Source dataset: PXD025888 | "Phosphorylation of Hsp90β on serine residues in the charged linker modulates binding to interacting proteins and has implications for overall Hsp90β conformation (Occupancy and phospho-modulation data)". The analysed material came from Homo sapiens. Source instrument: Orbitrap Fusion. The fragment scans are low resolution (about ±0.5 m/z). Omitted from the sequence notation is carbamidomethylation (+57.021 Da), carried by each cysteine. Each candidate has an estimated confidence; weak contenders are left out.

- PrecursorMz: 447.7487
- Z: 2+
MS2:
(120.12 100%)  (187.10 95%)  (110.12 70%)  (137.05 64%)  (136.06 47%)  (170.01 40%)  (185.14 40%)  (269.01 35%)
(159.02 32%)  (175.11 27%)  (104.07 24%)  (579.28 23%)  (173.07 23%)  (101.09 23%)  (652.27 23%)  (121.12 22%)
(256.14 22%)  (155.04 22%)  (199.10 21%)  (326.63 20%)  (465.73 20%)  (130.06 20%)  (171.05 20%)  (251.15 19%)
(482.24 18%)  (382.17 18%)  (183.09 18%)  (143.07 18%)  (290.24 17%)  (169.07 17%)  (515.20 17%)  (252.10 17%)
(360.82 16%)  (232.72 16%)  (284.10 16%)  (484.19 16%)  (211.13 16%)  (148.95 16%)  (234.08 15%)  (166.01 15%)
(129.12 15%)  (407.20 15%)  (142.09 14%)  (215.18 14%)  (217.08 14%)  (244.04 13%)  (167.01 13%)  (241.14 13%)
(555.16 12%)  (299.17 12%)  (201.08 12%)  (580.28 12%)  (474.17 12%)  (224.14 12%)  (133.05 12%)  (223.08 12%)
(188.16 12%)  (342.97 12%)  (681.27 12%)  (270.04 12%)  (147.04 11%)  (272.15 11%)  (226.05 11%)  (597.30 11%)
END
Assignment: not identified
Observed mass: 893.483 Da